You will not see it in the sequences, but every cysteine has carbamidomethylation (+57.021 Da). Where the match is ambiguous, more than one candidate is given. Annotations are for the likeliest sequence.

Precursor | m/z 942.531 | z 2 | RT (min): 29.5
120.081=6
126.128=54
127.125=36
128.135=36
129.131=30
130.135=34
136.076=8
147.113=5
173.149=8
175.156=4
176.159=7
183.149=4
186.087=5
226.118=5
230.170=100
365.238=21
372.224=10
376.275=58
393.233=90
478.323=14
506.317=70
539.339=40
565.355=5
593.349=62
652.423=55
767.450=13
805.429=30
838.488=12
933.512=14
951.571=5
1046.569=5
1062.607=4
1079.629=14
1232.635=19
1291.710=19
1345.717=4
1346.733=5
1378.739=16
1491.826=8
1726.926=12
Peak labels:
147.113 → y1 +K
805.429 → y7
1046.569 → y9 +IQ
1232.635 → y11 +N(deam)A
652.423 → b6
767.450 → b7 +N(deam)
838.488 → b8 +A
951.571 → b9 +I
1079.629 → b10 +Q
1062.607 → b10-17
933.512 → parent-18^2
Putative peptide: TARLIPN(deam)AIQIVTESEK, 20%; or TARLPIN(deam)AIQIVTESEK, 10%
The peaks leave doubt about the order of one residue pair.

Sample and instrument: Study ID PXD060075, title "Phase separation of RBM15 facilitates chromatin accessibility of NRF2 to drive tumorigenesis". Origin (species): Homo sapiens. Conditions of this sample: extract: immunoprecipitate, in-gel digest. Peptides were produced with trypsin as the protease. Instrument: Q Exactive; fragmentation: HCD.